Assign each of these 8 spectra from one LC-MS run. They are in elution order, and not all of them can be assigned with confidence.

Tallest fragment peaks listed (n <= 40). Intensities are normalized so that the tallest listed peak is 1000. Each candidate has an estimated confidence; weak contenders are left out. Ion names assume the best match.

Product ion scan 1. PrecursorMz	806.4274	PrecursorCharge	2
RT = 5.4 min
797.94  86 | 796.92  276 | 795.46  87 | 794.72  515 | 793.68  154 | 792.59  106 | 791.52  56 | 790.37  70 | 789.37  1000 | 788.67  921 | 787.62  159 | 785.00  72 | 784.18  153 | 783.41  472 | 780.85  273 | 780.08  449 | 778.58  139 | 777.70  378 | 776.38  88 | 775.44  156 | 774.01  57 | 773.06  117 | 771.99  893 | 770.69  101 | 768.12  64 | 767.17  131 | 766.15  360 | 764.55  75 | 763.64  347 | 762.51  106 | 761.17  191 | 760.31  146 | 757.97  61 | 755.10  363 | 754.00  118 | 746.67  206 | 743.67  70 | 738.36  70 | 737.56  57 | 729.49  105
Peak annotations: none
Putative peptide: no confident match
Neutral mass: 1610.840 Da

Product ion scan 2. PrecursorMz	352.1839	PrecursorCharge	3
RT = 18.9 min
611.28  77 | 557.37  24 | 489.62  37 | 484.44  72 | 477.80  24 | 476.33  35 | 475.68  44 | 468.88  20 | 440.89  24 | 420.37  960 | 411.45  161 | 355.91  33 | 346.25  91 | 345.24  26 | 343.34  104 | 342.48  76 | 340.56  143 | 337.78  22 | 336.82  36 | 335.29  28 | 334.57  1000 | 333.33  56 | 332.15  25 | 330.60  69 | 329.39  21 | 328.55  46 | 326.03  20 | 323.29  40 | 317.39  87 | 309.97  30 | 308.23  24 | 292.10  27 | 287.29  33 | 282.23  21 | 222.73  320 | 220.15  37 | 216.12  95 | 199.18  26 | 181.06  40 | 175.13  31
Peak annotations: y1 175.13, b2 216.12, y3^2 222.73, y4^2 287.29, y7-H2O^3 or a3 317.39, b3 345.24, p-H2O^3 346.25, y5^2 355.91, y6-H2O^2 411.45, y6^2 420.37, y7^2 484.44, b5 611.28
Putative peptide: SQEHEIRR
ID confidence: strong
PTMs: none
Theoretical neutral mass: 1053.5316 Da
Error: -1.6 ppm
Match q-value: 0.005
Neutral mass: 1053.530 Da
Residues the ladder does not order: I6-R7

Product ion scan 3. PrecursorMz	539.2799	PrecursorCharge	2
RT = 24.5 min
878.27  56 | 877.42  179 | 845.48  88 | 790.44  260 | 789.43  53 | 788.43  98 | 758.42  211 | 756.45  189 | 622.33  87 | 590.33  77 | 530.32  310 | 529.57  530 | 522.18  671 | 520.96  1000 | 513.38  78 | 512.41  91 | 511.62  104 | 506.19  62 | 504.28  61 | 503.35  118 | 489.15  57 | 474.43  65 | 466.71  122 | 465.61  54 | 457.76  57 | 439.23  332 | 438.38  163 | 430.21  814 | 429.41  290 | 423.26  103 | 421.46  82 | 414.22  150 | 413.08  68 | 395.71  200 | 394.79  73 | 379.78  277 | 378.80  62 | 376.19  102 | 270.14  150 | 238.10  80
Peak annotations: none
Putative peptide: unidentified
Neutral mass: 1076.545 Da

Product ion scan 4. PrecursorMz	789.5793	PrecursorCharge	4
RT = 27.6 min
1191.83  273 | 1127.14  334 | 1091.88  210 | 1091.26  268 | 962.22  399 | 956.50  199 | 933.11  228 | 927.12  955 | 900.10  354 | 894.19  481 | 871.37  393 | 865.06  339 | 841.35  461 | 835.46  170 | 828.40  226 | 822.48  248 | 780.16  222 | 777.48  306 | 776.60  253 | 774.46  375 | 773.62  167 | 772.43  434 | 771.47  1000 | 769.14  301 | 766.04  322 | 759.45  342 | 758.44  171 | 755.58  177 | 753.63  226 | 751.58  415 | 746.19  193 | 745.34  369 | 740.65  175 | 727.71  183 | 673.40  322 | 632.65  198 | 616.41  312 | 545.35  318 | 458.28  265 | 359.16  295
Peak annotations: y3 359.16, y4 458.28, y5 545.35, y6 616.41, y7 673.40, y8 774.46, b23^3 828.40, b25^3 871.37, b26^3 900.10, b27^3 933.11, y10-H2O 956.50, b28^3 962.22, b20^2 1091.26, b21^2 1127.14, b22^2 1191.83
Putative peptide: TDM[+15.9949]SDDRGDTDGPRTEDADDAETGASVSPR
ID confidence: strong
PTMs: oxidation on M3
Theoretical neutral mass: 3154.2865 Da
Error: +0.5 ppm
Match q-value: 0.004
Neutral mass: 3154.288 Da
Residues the ladder does not order: T1-D20, P29-R30

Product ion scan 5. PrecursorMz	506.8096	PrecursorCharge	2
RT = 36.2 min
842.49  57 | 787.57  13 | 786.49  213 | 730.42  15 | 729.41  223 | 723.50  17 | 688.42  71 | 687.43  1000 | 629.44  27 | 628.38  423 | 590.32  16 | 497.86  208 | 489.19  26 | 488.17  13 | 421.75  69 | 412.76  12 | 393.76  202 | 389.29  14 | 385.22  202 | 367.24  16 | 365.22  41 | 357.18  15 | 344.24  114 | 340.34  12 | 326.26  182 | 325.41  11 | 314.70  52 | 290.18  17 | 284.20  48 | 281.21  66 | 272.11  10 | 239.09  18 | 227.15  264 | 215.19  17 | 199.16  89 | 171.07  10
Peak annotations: a2 199.16, b2 227.15, b3 326.26, y7^2 344.24, y8^2 393.76, p-H2O^2 497.86, y7 687.43, y7 13C 688.42, y8 786.49, y8 13C 787.57
Putative peptide: ILVPSGSIAR
ID confidence: weak
Neutral mass: 1011.605 Da

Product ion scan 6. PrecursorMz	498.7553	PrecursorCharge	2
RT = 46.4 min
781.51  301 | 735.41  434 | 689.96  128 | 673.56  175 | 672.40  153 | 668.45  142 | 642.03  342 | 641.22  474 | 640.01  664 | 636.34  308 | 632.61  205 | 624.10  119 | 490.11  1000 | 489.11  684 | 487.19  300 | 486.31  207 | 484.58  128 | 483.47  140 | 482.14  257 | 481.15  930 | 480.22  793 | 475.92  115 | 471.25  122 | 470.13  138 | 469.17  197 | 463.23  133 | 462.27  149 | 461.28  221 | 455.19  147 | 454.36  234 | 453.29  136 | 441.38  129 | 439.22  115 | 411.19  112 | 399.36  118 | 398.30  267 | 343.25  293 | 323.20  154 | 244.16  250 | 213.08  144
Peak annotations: y2 244.16, y3 343.25, b5-H2O 636.34, b6-H2O 735.41
Putative peptide: EYDVFVPK
ID confidence: weak
Neutral mass: 995.496 Da

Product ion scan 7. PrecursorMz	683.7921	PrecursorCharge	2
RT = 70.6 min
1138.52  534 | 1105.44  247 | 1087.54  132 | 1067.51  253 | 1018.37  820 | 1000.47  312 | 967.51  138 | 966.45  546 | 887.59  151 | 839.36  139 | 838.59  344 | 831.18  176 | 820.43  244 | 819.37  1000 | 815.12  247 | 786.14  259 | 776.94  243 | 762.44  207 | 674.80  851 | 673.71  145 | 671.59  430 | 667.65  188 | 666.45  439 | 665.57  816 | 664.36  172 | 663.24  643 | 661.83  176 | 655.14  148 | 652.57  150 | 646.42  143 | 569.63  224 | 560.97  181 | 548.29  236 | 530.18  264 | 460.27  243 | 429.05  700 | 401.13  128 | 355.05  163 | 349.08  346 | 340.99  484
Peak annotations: none
Putative peptide: unassigned
Neutral mass: 1365.570 Da

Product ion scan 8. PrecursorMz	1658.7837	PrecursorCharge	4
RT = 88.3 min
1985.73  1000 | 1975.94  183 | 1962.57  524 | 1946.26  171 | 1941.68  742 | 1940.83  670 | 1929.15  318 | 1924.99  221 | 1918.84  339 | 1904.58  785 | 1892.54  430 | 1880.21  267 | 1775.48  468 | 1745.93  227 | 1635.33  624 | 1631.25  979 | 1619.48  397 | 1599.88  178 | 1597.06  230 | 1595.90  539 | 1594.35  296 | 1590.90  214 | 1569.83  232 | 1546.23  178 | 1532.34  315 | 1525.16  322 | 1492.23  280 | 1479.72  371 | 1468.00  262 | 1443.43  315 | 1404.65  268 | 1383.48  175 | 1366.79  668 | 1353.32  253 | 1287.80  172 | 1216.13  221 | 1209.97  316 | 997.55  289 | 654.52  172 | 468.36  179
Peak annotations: none
Putative peptide: none found
Neutral mass: 6631.106 Da

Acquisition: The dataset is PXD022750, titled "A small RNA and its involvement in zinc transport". Origin (species): Haloferax volcanii. Conditions of this sample: strain: H66; genotype: wild type; material: cells; extract: cytosolic fraction; medium: Hv-Ca medium with uracil; time: exponential phase (OD650 0.6-0.74). The digest was prepared with trypsin. MS/MS on LTQ Orbitrap Velos, fragmentation by CID. Fragment m/z values are accurate only to about 0.5.